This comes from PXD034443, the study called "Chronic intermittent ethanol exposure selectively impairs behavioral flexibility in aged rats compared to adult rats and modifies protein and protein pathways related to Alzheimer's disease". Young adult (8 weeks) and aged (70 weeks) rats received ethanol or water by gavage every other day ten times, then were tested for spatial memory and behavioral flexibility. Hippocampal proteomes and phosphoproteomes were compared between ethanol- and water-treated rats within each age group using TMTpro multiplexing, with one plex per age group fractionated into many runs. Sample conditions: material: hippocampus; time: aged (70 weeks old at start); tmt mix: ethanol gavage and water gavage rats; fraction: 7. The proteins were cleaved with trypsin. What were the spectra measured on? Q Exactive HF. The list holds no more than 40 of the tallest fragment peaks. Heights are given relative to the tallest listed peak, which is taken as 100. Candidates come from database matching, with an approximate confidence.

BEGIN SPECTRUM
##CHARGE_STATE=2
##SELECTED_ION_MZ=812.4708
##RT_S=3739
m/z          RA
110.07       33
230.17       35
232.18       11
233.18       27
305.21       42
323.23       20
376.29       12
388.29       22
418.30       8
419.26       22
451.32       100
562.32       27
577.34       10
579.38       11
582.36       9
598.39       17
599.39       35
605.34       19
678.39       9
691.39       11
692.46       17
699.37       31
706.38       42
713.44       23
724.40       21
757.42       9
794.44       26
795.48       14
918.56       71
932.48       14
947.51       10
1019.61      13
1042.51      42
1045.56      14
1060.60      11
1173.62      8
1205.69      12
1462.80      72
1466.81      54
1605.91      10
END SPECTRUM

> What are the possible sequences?
1) [TMTpro]-NWTPELQK[TMTpro]: very strong, 99%

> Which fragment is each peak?
451.32 (y1+); 579.38 (y2+); 692.46 (y3+); 918.56 (y5+); 1019.61 (y6+); 1205.69 (y7+); 419.26 (b1+); 605.34 (b2+); 706.38 (b3+); 932.48 (b5+); 1045.56 (b6+); 1173.62 (b7+); 577.34 (a2+); 678.39 (a3+); 305.21 (intact tag)